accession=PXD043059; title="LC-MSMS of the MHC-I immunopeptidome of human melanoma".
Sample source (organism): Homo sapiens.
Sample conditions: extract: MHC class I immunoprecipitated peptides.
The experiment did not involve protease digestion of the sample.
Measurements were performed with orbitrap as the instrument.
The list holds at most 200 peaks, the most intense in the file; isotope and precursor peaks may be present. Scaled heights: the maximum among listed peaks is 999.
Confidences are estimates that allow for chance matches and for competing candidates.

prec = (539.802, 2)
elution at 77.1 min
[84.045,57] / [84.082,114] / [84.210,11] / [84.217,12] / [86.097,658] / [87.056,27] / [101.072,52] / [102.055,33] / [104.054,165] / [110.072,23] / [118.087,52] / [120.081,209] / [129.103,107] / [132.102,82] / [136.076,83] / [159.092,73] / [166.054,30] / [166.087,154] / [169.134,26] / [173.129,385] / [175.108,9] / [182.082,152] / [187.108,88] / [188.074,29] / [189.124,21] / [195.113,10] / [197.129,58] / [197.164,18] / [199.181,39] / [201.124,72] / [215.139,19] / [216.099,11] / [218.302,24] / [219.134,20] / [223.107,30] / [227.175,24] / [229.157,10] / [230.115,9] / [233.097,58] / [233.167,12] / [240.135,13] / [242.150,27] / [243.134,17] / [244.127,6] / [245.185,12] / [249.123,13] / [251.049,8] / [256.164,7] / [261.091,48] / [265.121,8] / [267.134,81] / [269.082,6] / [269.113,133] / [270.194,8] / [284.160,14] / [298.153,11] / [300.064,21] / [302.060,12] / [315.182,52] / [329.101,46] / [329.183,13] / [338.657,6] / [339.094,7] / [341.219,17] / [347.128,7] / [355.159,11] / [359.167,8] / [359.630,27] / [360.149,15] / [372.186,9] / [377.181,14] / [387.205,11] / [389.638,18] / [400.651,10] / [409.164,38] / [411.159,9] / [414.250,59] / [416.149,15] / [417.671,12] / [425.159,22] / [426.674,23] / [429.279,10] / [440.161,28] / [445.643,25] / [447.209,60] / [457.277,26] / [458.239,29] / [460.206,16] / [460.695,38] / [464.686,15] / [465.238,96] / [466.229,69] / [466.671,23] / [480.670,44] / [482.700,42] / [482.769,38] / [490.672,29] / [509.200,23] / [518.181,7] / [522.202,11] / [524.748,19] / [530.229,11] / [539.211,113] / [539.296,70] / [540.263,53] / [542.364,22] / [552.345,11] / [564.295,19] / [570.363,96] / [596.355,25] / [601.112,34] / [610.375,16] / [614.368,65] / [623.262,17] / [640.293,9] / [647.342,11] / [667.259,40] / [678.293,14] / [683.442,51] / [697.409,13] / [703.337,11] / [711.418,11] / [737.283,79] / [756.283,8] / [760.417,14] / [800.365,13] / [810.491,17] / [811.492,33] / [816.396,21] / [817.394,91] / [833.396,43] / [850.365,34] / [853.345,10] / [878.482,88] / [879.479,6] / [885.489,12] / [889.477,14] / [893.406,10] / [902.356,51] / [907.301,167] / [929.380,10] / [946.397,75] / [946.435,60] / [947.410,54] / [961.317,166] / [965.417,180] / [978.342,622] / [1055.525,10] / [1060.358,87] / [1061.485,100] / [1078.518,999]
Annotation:
- immonium L/I, 86.10
- a2, 173.13
- y1, 182.08
- y2, 269.11
- immonium K-NH3, 84.08
- y4, 465.24
- y7, 878.48
- immonium Y, 136.08
- immonium W, 159.09
- b2, 201.12
- b5, 614.37
- WKV internal, 414.25
- b5-H2O, 596.36
- b7, 810.49
- PVS internal, 284.16
- b3, 387.21
- b6, 711.42
- y7 M+1, 879.48
Call: SIWKVPVSY
Reliability: near certain, 98%
Not ruled out: -
Molecular formula: C53H79N11O13
Calculated monoisotopic mass: 1077.5859 Da
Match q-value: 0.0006
Source protein: Solute carrier family 35 member E1 (SLC35E1, Q96K37)
Position in protein: 129-137
Protein's organism: Homo sapiens
Measured neutral mass: 1077.589 Da